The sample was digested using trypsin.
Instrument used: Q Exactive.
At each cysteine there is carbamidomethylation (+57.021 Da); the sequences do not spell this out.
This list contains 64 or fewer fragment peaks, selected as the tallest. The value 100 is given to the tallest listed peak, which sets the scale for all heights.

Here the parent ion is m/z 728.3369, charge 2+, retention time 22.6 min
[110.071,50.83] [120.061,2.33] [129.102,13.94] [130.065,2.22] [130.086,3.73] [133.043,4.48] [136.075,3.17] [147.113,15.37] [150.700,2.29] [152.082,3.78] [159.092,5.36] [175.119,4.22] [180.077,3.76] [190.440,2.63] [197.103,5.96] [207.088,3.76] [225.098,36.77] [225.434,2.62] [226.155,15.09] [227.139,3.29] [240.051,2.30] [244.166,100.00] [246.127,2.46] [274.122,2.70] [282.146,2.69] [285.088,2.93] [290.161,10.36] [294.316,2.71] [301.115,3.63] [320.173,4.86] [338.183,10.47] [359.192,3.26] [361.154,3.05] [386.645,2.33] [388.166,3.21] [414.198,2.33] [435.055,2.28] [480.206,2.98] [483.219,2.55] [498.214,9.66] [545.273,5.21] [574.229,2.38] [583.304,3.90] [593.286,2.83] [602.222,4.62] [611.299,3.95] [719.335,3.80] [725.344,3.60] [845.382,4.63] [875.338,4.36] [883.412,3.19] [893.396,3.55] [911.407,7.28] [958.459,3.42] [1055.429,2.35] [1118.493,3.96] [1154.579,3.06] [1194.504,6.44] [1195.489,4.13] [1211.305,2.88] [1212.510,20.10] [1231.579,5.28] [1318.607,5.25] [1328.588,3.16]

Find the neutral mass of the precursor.
Taking the proton mass 1.00728 off the m/z and then multiplying by 2 gives 1454.659 Da.

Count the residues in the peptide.
12 residues long.

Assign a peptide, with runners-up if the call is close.
HSICINGEWDPK, 99%

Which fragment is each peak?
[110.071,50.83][immonium H] [120.061,2.33][?] [129.102,13.94][y1-H2O] [130.065,2.22][?] [130.086,3.73][y1-NH3] [133.043,4.48][immonium C(cam)] [136.075,3.17][?] [147.113,15.37][y1] [150.700,2.29][?] [152.082,3.78][?] [159.092,5.36][immonium W] [175.119,4.22][?] [180.077,3.76][?] [190.440,2.63][?] [197.103,5.96][a2] [207.088,3.76][b2-H2O] [225.098,36.77][b2] [225.434,2.62][?] [226.155,15.09][y2-H2O] [227.139,3.29][y2-NH3] [240.051,2.30][?] [244.166,100.00][y2] [246.127,2.46][int(IC-CO)] [274.122,2.70][int(IC)] [282.146,2.69][?] [285.088,2.93][?] [290.161,10.36][?] [294.316,2.71][?] [301.115,3.63][int(NGE)] [320.173,4.86][b3-H2O] [338.183,10.47][b3] [359.192,3.26][y3] [361.154,3.05][int(SIC)] [386.645,2.33][?] [388.166,3.21][int(CIN)] [414.198,2.33][int(INGE)] [435.055,2.28][?] [480.206,2.98][b4-H2O] [483.219,2.55][?] [498.214,9.66][b4] [545.273,5.21][y4] [574.229,2.38][?] [583.304,3.90][a5] [593.286,2.83][b5-H2O] [602.222,4.62][?] [611.299,3.95][b5] [719.335,3.80][parent-H2O 2+] [725.344,3.60][b6] [845.382,4.63][y7] [875.338,4.36][?] [883.412,3.19][a8] [893.396,3.55][b8-H2O] [911.407,7.28][b8] [958.459,3.42][y8] [1055.429,2.35][?] [1118.493,3.96][y9] [1154.579,3.06][?] [1194.504,6.44][b10-H2O] [1195.489,4.13][b10-NH3] [1211.305,2.88][?] [1212.510,20.10][b10] [1231.579,5.28][y10] [1318.607,5.25][y11] [1328.588,3.16][?]

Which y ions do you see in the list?
y1, y2, y3, y4, y7, y8, y9, y10 and y11.